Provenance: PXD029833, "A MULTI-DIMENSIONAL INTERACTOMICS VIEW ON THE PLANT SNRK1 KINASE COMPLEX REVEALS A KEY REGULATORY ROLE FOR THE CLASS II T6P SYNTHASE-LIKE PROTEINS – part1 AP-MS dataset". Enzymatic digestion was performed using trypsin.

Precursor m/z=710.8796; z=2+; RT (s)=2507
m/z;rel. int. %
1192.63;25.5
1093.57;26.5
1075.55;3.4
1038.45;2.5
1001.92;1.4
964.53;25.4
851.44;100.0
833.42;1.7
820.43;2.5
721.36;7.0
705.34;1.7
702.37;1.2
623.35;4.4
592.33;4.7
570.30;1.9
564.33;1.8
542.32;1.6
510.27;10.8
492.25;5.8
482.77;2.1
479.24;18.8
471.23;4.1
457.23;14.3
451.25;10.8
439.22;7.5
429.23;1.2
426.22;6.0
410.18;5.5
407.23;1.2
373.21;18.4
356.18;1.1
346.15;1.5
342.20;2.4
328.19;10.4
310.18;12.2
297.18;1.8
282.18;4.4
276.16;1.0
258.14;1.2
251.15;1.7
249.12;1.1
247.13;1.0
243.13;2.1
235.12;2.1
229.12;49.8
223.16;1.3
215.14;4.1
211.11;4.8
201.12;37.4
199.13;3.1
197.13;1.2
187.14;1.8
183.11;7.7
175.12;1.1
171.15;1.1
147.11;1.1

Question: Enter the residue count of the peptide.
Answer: 12 residues in total.

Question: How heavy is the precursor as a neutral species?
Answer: With 1.00728 as the proton mass, (m/z − 1.00728) × 2 = 1419.745 Da.

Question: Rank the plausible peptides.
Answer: EVVELPMLHPEK [very strong]

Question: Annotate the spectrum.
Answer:
  147.11 y1
  201.12 a2
  211.11 b2-H2O
  215.14 int EL-CO
  223.16 int LH-CO
  229.12 b2
  235.12 int HP
  243.13 int EL
  251.15 int LH
  258.14 y2-H2O
  276.16 y2
  310.18 b3-H2O
  328.19 b3
  342.20 int VEL
  356.18 y3-NH3
  373.21 y3
  426.22 y7^2+
  429.23 a4
  439.22 b4-H2O
  457.23 b4
  479.24 int PMLH
  482.77 y8^2+
  492.25 y4-H2O
  510.27 y4
  542.32 a5
  570.30 b5
  623.35 y5
  702.37 p-NH3^2+
  833.42 y7-H2O
  851.44 y7
  964.53 y8
  1075.55 y9-H2O
  1093.57 y9
  1192.63 y10

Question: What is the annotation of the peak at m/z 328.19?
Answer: The peak at m/z 328.19 is b3: the first 3 residues (EVV), charge 1+.